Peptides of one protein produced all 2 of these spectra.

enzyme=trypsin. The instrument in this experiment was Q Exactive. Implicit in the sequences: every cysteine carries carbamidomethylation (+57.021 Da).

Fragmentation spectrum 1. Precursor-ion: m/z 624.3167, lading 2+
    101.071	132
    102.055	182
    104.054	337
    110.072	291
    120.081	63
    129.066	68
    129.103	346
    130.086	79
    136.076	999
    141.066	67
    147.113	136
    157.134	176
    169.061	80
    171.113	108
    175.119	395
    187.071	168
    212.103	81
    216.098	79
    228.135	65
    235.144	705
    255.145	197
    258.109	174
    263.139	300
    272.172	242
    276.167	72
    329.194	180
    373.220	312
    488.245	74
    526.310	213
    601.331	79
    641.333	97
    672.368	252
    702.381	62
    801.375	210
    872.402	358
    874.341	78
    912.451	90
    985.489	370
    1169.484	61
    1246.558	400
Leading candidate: YVLACDIHTR (99%)
Peak identities:
ion	m/z
immonium H	110.072
immonium Y	136.076
y1	175.119
a2	235.144
b2	263.139
y2	276.167
y4	526.310
y5	641.333
y6	801.375
y7	872.402
y8	985.489

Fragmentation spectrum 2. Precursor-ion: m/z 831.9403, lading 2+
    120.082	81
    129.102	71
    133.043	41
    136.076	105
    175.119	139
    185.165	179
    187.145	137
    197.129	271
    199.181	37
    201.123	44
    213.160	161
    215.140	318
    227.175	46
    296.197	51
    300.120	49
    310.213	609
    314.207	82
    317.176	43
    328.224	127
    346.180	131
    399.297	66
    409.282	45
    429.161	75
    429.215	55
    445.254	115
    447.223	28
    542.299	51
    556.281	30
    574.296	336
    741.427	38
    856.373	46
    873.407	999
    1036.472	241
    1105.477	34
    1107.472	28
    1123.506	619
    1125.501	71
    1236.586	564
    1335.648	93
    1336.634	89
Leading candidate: LTLVLSYPSDEVGNR (99%)
Peak identities:
ion	m/z
immonium Y	136.076
y1	175.119
int LV-CO	185.165
a2	187.145
b2-H2O	197.129
int LS	201.123
int LV	213.160
b2	215.140
int TLV-H2O	296.197
int PSD	300.120
b3-H2O	310.213
int TLV	314.207
b3	328.224
y3	346.180
b4-H2O	409.282
int PSDE	429.161
y4	445.254
y5-H2O	556.281
y5	574.296
y8-NH3	856.373
y8	873.407
y9	1036.472
y10	1123.506
y11	1236.586
y12	1335.648

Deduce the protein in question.
Coenzyme F420:L-glutamate ligase-like domain-containing protein (HMPREF9195_01228, A0AA87TF00, Treponema medium).

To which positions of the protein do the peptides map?
LTLVLSYPSDEVGNR (107-121), YVLACDIHTR (193-202).

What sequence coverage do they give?
The coverage comes to 25 of 400 residues, or 6%.